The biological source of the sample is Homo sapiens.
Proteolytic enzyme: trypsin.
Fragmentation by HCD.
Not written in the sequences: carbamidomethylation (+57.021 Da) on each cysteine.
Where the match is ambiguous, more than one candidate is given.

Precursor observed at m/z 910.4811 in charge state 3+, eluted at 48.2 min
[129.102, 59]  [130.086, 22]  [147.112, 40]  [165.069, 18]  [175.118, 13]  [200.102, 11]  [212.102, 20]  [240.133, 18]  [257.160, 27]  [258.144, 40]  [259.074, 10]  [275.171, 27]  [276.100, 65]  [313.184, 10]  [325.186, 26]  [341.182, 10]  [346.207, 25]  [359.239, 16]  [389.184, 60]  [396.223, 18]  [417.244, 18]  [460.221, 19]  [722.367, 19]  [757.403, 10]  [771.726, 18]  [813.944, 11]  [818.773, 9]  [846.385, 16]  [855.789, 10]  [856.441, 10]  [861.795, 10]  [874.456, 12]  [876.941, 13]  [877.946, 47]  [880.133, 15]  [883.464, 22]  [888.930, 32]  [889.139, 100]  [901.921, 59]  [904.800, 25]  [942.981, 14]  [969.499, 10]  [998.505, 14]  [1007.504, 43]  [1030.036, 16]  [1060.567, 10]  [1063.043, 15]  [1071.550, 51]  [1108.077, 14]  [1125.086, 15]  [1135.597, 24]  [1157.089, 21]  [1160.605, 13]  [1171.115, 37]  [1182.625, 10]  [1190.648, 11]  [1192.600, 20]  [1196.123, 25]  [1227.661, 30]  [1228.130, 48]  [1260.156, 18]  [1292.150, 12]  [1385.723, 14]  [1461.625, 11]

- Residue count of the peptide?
  24 residues in total.

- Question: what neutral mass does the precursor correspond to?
  Taking the proton mass 1.00728 off the m/z and then multiplying by 3 gives 2728.421 Da.

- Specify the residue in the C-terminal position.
  The residue is lysine (K).

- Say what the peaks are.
  129.102 -> y1-H2O, 130.086 -> y1-NH3, 147.112 -> y1, 200.102 -> int. QA, 212.102 -> b2-CH4SO, 257.160 -> y2-H2O, 258.144 -> y2-NH3, 259.074 -> b2-NH3, 275.171 -> y2, 276.100 -> b2, 313.184 -> int. QLA, 325.186 -> b3-CH4SO, 346.207 -> y3, 389.184 -> b3, 396.223 -> b4-CH4SO, 417.244 -> y4, 460.221 -> b4, 757.403 -> y14²⁺, 813.944 -> y15²⁺, 818.773 -> y22³⁺, 889.139 -> p-CH4SO³⁺, 904.800 -> p-NH3³⁺, 942.981 -> y17²⁺, 998.505 -> y18-H2O²⁺, 1007.504 -> y18²⁺, 1063.043 -> y19-NH3²⁺, 1071.550 -> y19²⁺, 1135.597 -> y20²⁺, 1157.089 -> b20²⁺, 1171.115 -> y21²⁺, 1192.600 -> b21²⁺, 1227.661 -> y22²⁺, 1228.130 -> b22²⁺, 1292.150 -> b23²⁺, 1385.723 -> y13

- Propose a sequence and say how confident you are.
  M[+15.9949]QLAKKEEELQAALARVEEEAAQK (confidence 0.99)